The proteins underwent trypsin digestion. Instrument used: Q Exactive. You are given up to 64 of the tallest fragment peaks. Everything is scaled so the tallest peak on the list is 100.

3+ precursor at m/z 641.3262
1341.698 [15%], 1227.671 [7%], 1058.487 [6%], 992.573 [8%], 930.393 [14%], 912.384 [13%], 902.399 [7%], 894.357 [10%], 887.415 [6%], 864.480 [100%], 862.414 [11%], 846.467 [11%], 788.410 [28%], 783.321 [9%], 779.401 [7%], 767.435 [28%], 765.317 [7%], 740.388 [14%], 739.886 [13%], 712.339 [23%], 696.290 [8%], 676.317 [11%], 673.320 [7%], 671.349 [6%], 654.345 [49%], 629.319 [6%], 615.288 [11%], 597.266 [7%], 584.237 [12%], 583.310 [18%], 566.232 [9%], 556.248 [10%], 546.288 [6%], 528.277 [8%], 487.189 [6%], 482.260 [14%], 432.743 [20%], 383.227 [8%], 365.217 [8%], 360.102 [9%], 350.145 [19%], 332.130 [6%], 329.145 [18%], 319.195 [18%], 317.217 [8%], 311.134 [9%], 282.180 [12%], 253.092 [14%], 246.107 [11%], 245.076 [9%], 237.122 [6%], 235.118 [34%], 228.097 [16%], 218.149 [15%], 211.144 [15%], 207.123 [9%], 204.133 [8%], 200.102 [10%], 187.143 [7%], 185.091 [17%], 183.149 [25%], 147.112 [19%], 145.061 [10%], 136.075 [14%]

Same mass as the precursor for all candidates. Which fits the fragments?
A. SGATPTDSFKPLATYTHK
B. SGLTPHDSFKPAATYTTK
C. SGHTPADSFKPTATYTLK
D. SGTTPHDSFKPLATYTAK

It is D, SGTTPHDSFKPLATYTAK.

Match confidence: near certain, 99%
Ions assigned: 136.075 is immonium Y, 145.061 is b2, 147.112 is y1, 183.149 is internal-PL-28, 207.123 is internal-PH-28, 211.144 is internal-PL, 218.149 is y2, 228.097 is b3-18, 235.118 is internal-PH, 246.107 is b3, 253.092 is internal-HD, 282.180 is internal-PLA, 319.195 is y3, 329.145 is b4-18, 350.145 is internal-PHD, 383.227 is internal-PLAT, 432.743 is y8^2, 482.260 is y4, 487.189 is internal-HDSF, 546.288 is internal-PLATY, 583.310 is y5, 654.345 is y6, 671.349 is y12^2, 696.290 is b7, 712.339 is b14-17^2, 739.886 is y13^2, 740.388 is y13^2+i, 765.317 is b8-18, 767.435 is y7, 779.401 is y14-18^2, 783.321 is b8, 788.410 is y14^2, 846.467 is y8-18, 864.480 is y8, 902.399 is a9, 912.384 is b9-18, 930.393 is b9, 992.573 is y9, 1058.487 is b10, 1341.698 is y12